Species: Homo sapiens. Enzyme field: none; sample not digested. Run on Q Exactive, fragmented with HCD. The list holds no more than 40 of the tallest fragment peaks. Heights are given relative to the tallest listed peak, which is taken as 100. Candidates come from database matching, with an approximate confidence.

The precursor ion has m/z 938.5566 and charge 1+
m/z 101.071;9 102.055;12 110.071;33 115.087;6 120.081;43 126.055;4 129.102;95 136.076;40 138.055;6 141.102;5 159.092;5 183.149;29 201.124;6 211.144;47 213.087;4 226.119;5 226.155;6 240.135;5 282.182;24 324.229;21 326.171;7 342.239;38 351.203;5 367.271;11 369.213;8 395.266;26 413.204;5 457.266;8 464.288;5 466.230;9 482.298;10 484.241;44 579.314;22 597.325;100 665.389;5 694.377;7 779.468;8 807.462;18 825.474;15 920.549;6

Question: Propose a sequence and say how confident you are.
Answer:
- LPLASDPLL [very high]

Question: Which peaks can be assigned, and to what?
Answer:
183.149	a2+
211.144	b2+
213.087	internal DP
282.182	internal PLA
324.229	b3+
326.171	internal DPL
342.239	y3+
367.271	a4+
369.213	internal PLAS
395.266	b4+
413.204	internal SDPL
457.266	y4+
464.288	b5-H2O+
482.298	b5+
484.241	internal PLASD
579.314	b6-H2O+
597.325	b6+
694.377	b7+
779.468	a8+
807.462	b8+
825.474	y8+
920.549	parent-H2O+